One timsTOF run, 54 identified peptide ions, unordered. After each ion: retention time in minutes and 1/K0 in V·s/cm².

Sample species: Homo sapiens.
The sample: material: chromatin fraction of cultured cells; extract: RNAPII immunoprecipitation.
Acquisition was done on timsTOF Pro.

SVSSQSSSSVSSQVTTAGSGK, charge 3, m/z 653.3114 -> 1/K0 0.882, RT 12.1 min
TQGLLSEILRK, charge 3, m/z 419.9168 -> 1/K0 0.725, RT 29.6 min
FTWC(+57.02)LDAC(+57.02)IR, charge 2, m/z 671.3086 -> 1/K0 0.932, RT 33.5 min
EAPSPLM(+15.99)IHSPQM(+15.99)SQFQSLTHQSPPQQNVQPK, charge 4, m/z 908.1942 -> 1/K0 0.955, RT 23.9 min
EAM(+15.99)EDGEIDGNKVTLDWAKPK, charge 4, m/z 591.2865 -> 1/K0 0.862, RT 22.7 min
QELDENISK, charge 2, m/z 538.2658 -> 1/K0 0.821, RT 12.0 min
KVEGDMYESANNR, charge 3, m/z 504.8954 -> 1/K0 0.759, RT 9.4 min
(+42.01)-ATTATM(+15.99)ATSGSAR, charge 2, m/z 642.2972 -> 1/K0 0.938, RT 11.0 min
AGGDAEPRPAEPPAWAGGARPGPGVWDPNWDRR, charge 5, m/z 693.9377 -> 1/K0 0.973, RT 26.4 min
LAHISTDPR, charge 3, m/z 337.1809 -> 1/K0 0.663, RT 10.1 min
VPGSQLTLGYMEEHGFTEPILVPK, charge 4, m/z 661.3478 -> 1/K0 0.905, RT 37.3 min
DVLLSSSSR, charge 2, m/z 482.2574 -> 1/K0 0.813, RT 15.5 min
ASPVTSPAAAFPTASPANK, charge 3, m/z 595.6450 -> 1/K0 0.869, RT 22.9 min
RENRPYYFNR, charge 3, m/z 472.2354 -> 1/K0 0.778, RT 11.3 min
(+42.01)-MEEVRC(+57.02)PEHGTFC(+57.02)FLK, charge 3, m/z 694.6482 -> 1/K0 0.878, RT 29.5 min
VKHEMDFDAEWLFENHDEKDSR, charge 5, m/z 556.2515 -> 1/K0 0.843, RT 27.2 min
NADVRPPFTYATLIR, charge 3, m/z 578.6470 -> 1/K0 0.839, RT 30.7 min
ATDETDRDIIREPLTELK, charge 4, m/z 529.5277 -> 1/K0 0.829, RT 23.9 min
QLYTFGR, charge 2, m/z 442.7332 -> 1/K0 0.790, RT 19.0 min
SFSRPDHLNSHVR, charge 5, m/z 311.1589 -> 1/K0 0.672, RT 9.4 min
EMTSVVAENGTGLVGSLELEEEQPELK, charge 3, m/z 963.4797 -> 1/K0 1.124, RT 37.0 min
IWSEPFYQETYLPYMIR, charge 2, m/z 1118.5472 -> 1/K0 1.238, RT 42.4 min
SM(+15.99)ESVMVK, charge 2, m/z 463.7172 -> 1/K0 0.772, RT 10.5 min
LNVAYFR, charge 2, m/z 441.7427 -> 1/K0 0.779, RT 23.6 min
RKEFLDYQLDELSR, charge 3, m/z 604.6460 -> 1/K0 0.821, RT 24.9 min
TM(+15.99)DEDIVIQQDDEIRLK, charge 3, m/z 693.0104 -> 1/K0 0.920, RT 24.6 min
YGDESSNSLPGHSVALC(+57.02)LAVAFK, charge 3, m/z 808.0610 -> 1/K0 0.921, RT 34.6 min
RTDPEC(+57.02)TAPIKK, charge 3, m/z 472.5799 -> 1/K0 0.779, RT 6.9 min
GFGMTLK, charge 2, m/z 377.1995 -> 1/K0 0.734, RT 20.6 min
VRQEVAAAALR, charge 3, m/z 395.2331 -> 1/K0 0.719, RT 12.1 min
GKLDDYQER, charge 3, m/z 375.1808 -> 1/K0 0.695, RT 8.5 min
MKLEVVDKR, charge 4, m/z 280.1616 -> 1/K0 0.644, RT 11.8 min
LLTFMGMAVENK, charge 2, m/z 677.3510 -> 1/K0 0.980, RT 34.7 min
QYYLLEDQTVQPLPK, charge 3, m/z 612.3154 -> 1/K0 0.903, RT 30.5 min
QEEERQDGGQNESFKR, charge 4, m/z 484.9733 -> 1/K0 0.776, RT 6.5 min
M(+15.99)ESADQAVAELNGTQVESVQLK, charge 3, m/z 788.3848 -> 1/K0 1.003, RT 28.0 min
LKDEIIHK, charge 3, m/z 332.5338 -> 1/K0 0.678, RT 10.4 min
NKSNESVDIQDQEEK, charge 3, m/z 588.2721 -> 1/K0 0.795, RT 9.5 min
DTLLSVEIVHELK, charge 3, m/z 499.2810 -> 1/K0 0.814, RT 34.0 min
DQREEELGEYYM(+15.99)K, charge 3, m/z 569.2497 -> 1/K0 0.831, RT 17.1 min
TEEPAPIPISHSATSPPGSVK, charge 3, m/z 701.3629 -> 1/K0 0.873, RT 19.0 min
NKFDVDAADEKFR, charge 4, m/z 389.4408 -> 1/K0 0.739, RT 16.2 min
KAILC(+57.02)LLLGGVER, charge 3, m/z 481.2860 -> 1/K0 0.766, RT 36.6 min
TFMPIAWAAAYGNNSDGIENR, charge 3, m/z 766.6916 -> 1/K0 0.979, RT 39.4 min
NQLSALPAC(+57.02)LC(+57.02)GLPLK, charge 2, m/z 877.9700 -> 1/K0 1.081, RT 36.2 min
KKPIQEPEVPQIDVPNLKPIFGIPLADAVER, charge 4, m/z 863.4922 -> 1/K0 0.965, RT 39.6 min
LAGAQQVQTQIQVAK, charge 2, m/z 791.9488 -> 1/K0 1.026, RT 19.0 min
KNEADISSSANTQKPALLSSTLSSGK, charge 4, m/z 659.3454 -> 1/K0 0.919, RT 19.5 min
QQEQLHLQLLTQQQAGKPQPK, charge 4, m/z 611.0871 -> 1/K0 0.923, RT 21.0 min
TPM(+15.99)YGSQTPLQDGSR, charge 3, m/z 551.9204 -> 1/K0 0.780, RT 15.4 min
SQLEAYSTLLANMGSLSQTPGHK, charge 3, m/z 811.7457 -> 1/K0 1.030, RT 36.7 min
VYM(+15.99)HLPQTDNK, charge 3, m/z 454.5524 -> 1/K0 0.720, RT 10.3 min
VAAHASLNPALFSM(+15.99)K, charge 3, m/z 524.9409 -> 1/K0 0.814, RT 22.0 min
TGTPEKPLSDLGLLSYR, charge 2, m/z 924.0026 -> 1/K0 1.096, RT 30.3 min